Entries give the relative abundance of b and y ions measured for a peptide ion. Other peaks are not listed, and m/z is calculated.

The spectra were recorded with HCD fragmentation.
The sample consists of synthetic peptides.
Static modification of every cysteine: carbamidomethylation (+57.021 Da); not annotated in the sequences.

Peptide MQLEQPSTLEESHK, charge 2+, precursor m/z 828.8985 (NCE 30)
260.106 60 b2
373.190 25 b3
500.246 8 y4
502.233 18 b4
629.289 4 y5
630.292 3 b5
699.349 9 y12^2
930.453 7 y8
1027.505 100 y9
1028.508 30 b9
1155.564 11 y10
1284.607 18 y11
1397.691 15 y12

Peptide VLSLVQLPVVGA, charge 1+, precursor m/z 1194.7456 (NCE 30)
213.160 19 b2
246.145 19 y3
300.192 35 b3
413.276 49 b4
442.266 100 y5
512.344 49 b5
555.350 17 y6
640.403 67 b6
753.487 75 b7

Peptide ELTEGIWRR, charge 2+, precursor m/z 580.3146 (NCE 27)
175.119 52 y1
243.134 22 b2
331.220 3 y2
344.206 99 y5^2
408.727 5 y6^2
459.251 31 y7^2
473.224 3 b4
515.793 100 y8^2
517.299 8 y3
530.246 6 b5
643.330 3 b6
687.405 19 y5
816.448 8 y6
917.495 13 y7
985.510 44 b8

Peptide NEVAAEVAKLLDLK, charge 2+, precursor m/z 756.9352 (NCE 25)
244.093 100 b2
260.197 100 y2
343.161 80 b3
375.224 20 y3
414.198 40 b4
635.392 80 y12^2
800.524 40 y7
899.592 40 y8
1028.635 40 y9
1099.672 60 y10
1170.709 80 y11
1253.674 80 b12
1269.778 20 y12

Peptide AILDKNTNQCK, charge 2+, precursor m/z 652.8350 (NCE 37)
147.113 18 y1
185.128 100 b2
298.213 7 b3
307.143 55 y2
413.239 4 b4
435.202 12 y3
446.719 21 y7^2
504.232 16 y8^2
549.245 25 y4
560.774 19 y9^2
617.316 4 y10^2
650.293 35 y5
655.377 5 b6
756.425 3 b7
764.336 54 y6
870.468 3 b8
892.431 35 y7
1007.457 47 y8
1120.542 37 y9

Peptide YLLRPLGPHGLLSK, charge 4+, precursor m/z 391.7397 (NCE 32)
147.113 76 y1
234.145 100 y2
277.155 11 b2
327.700 15 y6^2
347.229 28 y3
376.227 13 y7^2
392.240 15 y11^3
404.737 12 y8^2
429.935 86 y12^3
455.779 4 b8^2
460.313 11 y4
461.279 5 y9^2
467.629 56 y13^3
509.806 12 y10^2
517.334 74 y5
524.309 5 b9^2
552.819 14 b10^2
587.856 5 y11^2
644.398 15 y12^2
654.393 34 y6
808.468 12 y8
813.498 11 b7

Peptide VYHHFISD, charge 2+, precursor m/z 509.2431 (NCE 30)
134.045 28 y1
221.077 100 y2
342.666 15 b5^2
399.208 18 b6^2
400.198 13 b3
442.724 24 b7^2
537.257 25 b4
618.288 12 y5
684.325 72 b5
755.347 21 y6
797.409 30 b6
918.410 9 y7

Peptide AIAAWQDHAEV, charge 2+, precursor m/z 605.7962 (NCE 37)
118.086 8 y1
185.128 100 b2
256.166 54 b3
327.203 6 b4
442.698 2 y7^2
455.225 29 y4
570.252 18 y5
698.310 12 y6
884.390 16 y7
955.427 12 y8
1026.464 18 y9